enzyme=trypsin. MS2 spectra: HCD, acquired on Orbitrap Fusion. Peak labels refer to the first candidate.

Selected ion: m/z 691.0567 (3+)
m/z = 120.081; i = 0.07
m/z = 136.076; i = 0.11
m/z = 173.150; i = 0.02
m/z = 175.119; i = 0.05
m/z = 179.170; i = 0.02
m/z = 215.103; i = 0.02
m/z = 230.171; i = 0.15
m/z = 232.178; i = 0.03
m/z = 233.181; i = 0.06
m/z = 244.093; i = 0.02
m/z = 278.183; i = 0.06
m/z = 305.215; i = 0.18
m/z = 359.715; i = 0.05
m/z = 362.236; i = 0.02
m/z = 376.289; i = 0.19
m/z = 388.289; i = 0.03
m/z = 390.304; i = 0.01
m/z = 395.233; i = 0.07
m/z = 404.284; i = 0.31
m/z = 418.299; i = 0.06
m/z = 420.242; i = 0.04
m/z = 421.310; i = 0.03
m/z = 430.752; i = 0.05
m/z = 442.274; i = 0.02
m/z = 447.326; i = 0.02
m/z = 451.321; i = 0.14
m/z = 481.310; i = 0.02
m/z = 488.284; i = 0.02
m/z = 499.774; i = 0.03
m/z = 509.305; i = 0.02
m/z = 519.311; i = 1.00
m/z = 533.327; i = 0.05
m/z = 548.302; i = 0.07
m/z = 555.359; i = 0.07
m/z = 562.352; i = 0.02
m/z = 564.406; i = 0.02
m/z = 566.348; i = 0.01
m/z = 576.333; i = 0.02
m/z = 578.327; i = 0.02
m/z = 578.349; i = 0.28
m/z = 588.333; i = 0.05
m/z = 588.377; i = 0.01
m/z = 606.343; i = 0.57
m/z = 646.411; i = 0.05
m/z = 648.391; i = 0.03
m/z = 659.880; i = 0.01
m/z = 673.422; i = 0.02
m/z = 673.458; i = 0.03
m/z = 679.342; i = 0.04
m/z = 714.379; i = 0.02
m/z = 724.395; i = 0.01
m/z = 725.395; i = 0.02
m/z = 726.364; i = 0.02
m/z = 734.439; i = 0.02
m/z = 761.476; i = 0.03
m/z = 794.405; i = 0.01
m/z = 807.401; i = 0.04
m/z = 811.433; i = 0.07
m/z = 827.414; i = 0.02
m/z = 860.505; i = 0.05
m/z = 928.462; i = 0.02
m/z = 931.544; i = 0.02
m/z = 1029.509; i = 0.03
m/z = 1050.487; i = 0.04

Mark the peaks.
175.119: y1 | 488.284: y4 | 714.379: y6 | 811.433: y7 | 418.299: b1 | 555.359: b2 | 278.183: b2^2 | 359.715: b3^2 | 395.233: b4^2 | 860.505: b5 | 430.752: b5^2 | 794.405: y7-NH3 | 390.304: a1 | 136.076: imm Y | 305.215: intact tag

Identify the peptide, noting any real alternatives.
1. [TMTpro]-IHYAASSLIPPEAIER, 99%

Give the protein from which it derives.
GATOR complex protein NPRL3 (Nprl3, A0A8I6AV56), residues 248 to 263.

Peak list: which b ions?
b1, b2, b3, b4 and b5.

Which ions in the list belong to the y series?
y1, y4, y6 and y7.

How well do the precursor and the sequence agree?
The theoretical m/z is 691.0551, which gives an error of +2.3 ppm.